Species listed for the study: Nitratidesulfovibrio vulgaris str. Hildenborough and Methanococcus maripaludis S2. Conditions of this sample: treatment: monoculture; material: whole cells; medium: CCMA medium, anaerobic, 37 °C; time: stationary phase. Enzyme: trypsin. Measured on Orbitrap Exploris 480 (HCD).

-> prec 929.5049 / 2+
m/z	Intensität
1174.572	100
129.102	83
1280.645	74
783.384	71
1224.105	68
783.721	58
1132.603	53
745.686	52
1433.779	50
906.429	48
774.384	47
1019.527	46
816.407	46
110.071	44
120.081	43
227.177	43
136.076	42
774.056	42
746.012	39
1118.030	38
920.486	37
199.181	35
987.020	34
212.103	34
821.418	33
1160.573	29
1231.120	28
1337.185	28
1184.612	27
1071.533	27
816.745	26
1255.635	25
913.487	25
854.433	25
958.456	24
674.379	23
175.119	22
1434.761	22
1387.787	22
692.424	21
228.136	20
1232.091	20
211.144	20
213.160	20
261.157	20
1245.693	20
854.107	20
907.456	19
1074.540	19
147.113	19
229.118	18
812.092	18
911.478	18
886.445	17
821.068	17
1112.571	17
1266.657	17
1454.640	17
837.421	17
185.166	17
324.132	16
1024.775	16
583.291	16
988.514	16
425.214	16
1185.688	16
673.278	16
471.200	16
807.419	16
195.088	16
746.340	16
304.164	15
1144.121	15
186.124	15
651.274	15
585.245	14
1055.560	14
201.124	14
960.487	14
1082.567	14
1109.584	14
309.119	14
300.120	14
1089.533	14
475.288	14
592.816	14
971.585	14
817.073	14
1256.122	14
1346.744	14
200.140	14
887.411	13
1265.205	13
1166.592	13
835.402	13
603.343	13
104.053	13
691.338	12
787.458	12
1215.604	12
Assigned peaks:
ion	m/z
y1	147.113
y2	261.157
y4	475.288
y5	603.343
y6	674.379
y7	787.458
y9	971.585
y13	1387.787
b2	195.088
b3	324.132
b4	471.200
b6	673.278
b8	887.411
b9	958.456
b10	1071.533
b11	1184.612
b11++	592.816
b12	1255.635
y1-H2O	129.102
b11-H2O	1166.592
precursor-H2O++	920.486
immonium M	104.053
immonium H	110.071
immonium F	120.081
ID: HGEFMATLALIAQTLNK, probability 99%
Matched intensity: 22%; Source protein: Adenylosuccinate lyase (purB, Q6LYM0); Location: 231-247; Species: Methanococcus maripaludis; Measured neutral mass: 1856.995 Da